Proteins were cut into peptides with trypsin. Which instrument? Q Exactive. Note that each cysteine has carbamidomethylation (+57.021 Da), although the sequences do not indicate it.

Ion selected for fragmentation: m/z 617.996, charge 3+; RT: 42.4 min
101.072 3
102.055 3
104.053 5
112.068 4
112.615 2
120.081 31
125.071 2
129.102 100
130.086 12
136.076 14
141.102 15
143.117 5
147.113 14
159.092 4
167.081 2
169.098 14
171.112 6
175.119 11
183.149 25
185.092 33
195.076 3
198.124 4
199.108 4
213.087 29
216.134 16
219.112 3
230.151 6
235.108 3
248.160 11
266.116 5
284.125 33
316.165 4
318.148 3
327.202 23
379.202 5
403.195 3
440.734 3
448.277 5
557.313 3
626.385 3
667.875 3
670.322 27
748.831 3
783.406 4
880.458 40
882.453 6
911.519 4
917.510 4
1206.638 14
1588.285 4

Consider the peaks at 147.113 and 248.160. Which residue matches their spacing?
Peak-to-peak difference 101.047; matches threonine (T), residue mass 101.048.

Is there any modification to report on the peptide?
No reportable modification.

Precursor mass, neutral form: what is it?
Subtract 1.00728 from the m/z and multiply the result by 3: 1850.966 Da.

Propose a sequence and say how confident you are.
DPAFSKPTKPIGSFMTK
Confidence: 99%

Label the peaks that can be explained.
- y1-H2O, 129.102
- y8, 880.458
- b3, 284.125
- a2, 185.092
- imm(F), 120.081
- b2, 213.087
- y6, 670.322
- internal KPT, 327.202
- internal SK, 216.134
- internal PA-CO, 141.102
- y1, 147.113
- internal PA, 169.098
- y1-NH3, 130.086
- y2, 248.160
- y2-H2O, 230.151
- internal IG, 171.112
- internal IG-CO, 143.117
- b3-H2O, 266.116
- imm(M), 104.053
- y3, 379.202
- internal PT, 199.108
- internal SK-H2O, 198.124
- internal PAF, 316.165
- y7, 783.406
- y12²⁺, 667.875
- internal AF, 219.112
- internal PAFS, 403.195
- y8²⁺, 440.734
- b2-H2O, 195.076
- internal FS, 235.108

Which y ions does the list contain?
y1, y2, y3, y6, y7, y8 and y12.

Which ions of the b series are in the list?
b2 and b3.

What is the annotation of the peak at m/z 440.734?
The ion at m/z 440.734 is y8²⁺, corresponding to the last 8 residues (PIGSFMTK), charge 2+.